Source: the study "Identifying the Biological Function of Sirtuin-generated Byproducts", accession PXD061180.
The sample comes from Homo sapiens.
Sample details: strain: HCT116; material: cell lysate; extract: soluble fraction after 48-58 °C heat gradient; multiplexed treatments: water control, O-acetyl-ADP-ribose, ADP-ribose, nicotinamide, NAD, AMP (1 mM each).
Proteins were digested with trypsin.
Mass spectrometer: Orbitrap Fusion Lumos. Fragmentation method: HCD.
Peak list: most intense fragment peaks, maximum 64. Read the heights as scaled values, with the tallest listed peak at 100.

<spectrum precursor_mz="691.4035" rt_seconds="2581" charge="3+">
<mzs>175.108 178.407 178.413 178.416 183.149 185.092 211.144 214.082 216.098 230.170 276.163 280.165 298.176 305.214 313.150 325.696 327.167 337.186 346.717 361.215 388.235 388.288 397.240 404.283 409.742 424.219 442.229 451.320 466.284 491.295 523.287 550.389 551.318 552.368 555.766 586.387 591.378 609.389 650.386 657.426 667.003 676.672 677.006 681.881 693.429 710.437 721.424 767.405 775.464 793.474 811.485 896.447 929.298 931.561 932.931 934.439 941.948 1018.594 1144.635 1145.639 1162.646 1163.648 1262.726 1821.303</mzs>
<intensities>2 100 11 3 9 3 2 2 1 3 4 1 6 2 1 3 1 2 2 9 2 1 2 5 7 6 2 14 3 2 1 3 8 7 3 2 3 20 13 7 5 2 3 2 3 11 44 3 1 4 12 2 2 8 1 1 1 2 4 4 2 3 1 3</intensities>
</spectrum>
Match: (tmtpro)-VM(ox)VAPISGSVTTGTK(tmtpro)
Match confidence: 99%
Runners-up: nothing close
Mods: a TMTpro tag on the N-terminus, oxidation on M2 and a TMTpro tag on K15 | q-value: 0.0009 | Protein's organism: Homo sapiens
Assigned peaks:
280.165: int. PIS-H2O
298.176: int. PIS
305.214: tag ion
346.717: y4-H2O++
397.240: y5-H2O++
404.283: b1+
442.229: int. PISGS
451.320: y1+
551.318: b2+
552.368: y2+
586.387: b3-CH4SO+
591.378: y3-H2O+
609.389: y3+
650.386: b3+
657.426: b4-CH4SO+
693.429: a4+
710.437: y4+
721.424: b4+
793.474: y5-H2O+
811.485: y5+
931.561: b6+
1018.594: b7+
1144.635: b9-H2O+
1145.639: b9-H2O+ isotope
1162.646: b9+
1163.648: b9+ isotope